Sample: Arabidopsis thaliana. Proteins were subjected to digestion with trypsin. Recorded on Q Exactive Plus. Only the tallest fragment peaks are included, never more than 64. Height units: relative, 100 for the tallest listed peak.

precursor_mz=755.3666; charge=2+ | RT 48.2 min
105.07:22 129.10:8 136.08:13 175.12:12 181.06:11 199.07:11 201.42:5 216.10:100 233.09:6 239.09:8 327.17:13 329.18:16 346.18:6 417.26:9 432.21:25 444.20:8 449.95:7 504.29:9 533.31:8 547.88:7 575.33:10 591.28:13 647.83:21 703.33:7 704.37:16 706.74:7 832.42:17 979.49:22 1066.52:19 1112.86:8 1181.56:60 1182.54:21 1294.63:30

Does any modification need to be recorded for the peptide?
Yes, it bears deamidation on N4.

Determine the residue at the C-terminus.
That is arginine (R).

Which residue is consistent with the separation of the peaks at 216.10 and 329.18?
The gap equals 113.08 and corresponds to leucine or isoleucine (L/I), which has a residue mass of 113.08.

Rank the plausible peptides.
1. SQLN(+0.98)SFQEASGGKR - secure

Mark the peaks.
[(175.12, "y1"), (417.26, "y4"), (504.29, "y5"), (575.33, "y6"), (704.37, "y7"), (832.42, "y8"), (979.49, "y9"), (1066.52, "y10"), (1181.56, "y11"), (591.28, "y11++"), (1294.63, "y12"), (647.83, "y12++"), (216.10, "b2"), (329.18, "b3"), (444.20, "b4"), (703.33, "y13-NH3++"), (199.07, "b2-NH3")]

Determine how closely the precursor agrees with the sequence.
The error is -2.2 ppm relative to the theoretical m/z of 755.3682.

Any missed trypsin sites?
1 skipped, after K13.

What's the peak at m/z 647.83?
m/z 647.83 = y12++; the last 12 residues (LNSFQEASGGKR), charge 2+.

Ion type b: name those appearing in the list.
b2, b3 and b4.